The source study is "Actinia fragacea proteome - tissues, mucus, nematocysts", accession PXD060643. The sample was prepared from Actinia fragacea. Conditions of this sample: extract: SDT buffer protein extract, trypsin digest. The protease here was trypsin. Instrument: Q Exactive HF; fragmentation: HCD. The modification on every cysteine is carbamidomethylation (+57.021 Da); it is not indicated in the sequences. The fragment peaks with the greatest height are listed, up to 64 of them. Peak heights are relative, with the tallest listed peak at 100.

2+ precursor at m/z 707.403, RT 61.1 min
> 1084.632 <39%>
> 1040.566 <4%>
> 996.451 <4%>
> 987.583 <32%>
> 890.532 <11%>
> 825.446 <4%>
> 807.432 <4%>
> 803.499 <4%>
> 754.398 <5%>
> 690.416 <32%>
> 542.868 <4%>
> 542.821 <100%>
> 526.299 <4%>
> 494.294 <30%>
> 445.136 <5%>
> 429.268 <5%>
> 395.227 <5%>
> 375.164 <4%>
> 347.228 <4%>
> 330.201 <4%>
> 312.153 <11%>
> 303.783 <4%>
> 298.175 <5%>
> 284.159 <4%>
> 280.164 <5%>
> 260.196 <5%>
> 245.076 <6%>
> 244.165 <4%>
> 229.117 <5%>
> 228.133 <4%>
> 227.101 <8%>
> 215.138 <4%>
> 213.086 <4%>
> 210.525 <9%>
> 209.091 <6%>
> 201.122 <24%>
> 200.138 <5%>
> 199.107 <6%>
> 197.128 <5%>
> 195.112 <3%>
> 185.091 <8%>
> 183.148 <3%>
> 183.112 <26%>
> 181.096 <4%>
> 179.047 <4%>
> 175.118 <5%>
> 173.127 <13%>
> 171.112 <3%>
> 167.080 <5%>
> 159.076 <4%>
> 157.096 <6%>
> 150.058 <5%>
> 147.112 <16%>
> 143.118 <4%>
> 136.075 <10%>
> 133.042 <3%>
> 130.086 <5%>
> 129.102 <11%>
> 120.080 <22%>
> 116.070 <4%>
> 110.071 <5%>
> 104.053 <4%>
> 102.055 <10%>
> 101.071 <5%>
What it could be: {"VTEPPSLPVFSLK": 0.99}
Elemental formula: C67H108N14O19
Backbone bonds with an ion: 10 of 12
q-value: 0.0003
Neutral mass: 1412.791 Da
Termini: one end was not made by the enzyme
Order taken from the database: V1-T2, P8-V9
Fragment matches: {"102.06": "Imm-E", "120.08": "Imm-F", "129.10": "y1-H2O", "130.09": "y1-NH3", "147.11": "y1", "157.10": "internal-PS-CO", "167.08": "internal-PS-H2O", "173.13": "a2", "183.11": "b2-H2O", "185.09": "internal-PS", "195.11": "internal-PP", "197.13": "internal-PV", "199.11": "internal-EP-CO", "201.12": "b2", "209.09": "internal-EP-H2O", "227.10": "internal-EP", "260.20": "y2", "280.16": "internal-PSL-H2O", "298.18": "internal-PSL", "312.15": "b3-H2O", "330.20": "y3-NH3", "347.23": "y3", "395.23": "internal-PPSL", "494.29": "y4", "542.82": "y10++", "690.42": "y6", "803.50": "y7", "890.53": "y8", "987.58": "y9", "1084.63": "y10"}